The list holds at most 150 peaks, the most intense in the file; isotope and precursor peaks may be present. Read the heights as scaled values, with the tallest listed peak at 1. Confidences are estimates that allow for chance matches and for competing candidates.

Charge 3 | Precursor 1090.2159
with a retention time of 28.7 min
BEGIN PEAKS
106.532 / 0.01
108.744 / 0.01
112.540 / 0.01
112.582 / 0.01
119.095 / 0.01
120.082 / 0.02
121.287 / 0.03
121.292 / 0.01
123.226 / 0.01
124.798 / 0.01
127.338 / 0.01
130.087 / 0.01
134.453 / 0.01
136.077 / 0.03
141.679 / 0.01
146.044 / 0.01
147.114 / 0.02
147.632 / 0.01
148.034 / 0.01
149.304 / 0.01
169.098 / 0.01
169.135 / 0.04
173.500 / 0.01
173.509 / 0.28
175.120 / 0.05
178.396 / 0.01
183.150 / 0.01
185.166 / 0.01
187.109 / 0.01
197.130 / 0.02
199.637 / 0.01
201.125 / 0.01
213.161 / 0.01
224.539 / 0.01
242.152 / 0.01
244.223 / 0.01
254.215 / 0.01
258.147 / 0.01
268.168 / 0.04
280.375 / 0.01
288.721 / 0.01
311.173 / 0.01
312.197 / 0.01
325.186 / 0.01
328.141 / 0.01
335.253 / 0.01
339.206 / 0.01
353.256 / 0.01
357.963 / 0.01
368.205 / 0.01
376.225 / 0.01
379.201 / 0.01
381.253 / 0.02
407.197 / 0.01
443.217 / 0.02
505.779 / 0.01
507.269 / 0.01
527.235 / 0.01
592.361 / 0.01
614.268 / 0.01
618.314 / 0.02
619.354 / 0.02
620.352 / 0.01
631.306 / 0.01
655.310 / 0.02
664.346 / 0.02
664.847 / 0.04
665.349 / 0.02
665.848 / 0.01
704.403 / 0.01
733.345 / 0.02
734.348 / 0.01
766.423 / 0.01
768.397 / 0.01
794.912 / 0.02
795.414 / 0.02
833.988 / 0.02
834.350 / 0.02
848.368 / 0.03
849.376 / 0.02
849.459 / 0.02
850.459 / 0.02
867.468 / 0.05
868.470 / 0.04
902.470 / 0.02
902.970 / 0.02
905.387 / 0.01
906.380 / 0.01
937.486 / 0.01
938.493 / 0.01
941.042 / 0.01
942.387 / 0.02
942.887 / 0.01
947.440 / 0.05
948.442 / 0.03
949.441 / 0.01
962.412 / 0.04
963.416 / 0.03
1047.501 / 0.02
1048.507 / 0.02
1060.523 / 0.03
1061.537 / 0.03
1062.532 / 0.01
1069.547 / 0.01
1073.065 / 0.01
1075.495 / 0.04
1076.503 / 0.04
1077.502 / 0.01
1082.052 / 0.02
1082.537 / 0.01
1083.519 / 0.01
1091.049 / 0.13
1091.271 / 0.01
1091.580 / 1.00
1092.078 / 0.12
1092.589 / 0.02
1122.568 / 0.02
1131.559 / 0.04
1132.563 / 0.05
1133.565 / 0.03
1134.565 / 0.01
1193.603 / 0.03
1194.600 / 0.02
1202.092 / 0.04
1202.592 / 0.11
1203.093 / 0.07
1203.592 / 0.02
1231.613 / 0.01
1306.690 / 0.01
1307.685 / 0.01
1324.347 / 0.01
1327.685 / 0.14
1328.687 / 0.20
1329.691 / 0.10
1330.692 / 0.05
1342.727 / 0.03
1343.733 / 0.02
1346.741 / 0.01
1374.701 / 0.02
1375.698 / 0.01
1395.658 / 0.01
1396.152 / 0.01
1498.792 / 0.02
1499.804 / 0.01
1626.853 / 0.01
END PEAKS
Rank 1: LVYSGVFTPPTAC[Carbamidomethyl]SYGAGLPVAIVDDQDEVK
Match confidence: strong, 90%
Alternatives: none found
Mods: carbamidomethylation on C13 | Calculated monoisotopic mass: 3267.6009 Da | Mass error: +7.6 ppm | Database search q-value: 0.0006 | Protein's organism: Saccharomyces cerevisiae | Order taken from the database: L1-V2, S4-V6, P9-L19, P20-V21, Q27-V30
Interpreted peaks: 1328.69 (y12 isotope); 1327.69 (y12); 1329.69 (y12 2nd isotope); 947.44 (y8); 867.47 (b8); 1132.56 (y10 isotope); 1330.69 (y12 3rd isotope); 1131.56 (y10); 268.17 (int. GLP); 868.47 (b8 isotope); 1060.52 (y9); 948.44 (y8 isotope); 848.37 (y7); 136.08 (Imm-Y); 1133.57 (y10 2nd isotope); 664.35 (y12++); 120.08 (Imm-F); 733.35 (y6); 618.31 (y5); 619.35 (b6); 849.46 (b8-H2O); 147.11 (y1); 381.25 (int. LPVA); 849.38 (y7 isotope); 850.46 (b8-H2O isotope); 443.22 (int. IVDD); 620.35 (b6 isotope); 185.17 (a2); 527.24 (int. PPTAC[Carbamidomethyl]); 213.16 (b2); 766.42 (b7); 407.20 (int. VYSG); 614.27 (int. PPTAC[Carbamidomethyl]S); 339.21 (int. AGLP); 1134.57 (y10 3rd isotope); 949.44 (y8 2nd isotope); 734.35 (y6 isotope); 376.23 (b3); 242.15 (int. AGL); 130.09 (y1-NH3)

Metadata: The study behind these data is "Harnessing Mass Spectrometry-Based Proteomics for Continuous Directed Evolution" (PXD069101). Sample organism: Saccharomyces cerevisiae. Sample conditions: method: nano C18 LC, Orbitrap Fusion DDA, label-free. The proteins were cleaved with trypsin. Fragmentation used: HCD.